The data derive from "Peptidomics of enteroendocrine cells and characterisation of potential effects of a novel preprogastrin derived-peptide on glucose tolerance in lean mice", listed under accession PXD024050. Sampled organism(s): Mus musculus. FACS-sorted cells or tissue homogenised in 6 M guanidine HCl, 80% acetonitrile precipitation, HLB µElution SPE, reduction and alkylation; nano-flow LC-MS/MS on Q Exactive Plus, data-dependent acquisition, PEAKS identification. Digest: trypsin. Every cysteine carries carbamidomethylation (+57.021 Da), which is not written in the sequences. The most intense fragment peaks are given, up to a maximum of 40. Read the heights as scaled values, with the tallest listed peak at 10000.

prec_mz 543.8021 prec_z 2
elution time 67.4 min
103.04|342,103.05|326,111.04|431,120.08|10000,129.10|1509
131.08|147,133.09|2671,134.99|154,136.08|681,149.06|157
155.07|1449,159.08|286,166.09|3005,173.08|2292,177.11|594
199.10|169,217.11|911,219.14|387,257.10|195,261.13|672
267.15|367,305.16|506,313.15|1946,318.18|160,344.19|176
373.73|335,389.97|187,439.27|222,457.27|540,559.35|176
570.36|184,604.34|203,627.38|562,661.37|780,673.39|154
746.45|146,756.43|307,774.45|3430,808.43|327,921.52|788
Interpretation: TGGKILGFFF 0.99
Elemental formula: C55H79N11O12
Theoretical neutral mass: 1085.5910 Da
Error: -1.2 ppm
Intensity explained: 57%
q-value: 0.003
From protein: Small ribosomal subunit protein uS8 (Rps15a, P62245)
Position in protein: 121-130
Measured neutral mass: 1085.590 Da
Specificity: one end was not made by the enzyme
Assignments:
120.08: Imm-F
774.45: b8
166.09: y1
313.15: y2
921.52: b9
627.38: b7
457.27: b5
756.43: b8-H2O
159.08: b2
439.27: b5-H2O
570.36: b6
344.19: b4
318.18: internal-LGF
131.08: a2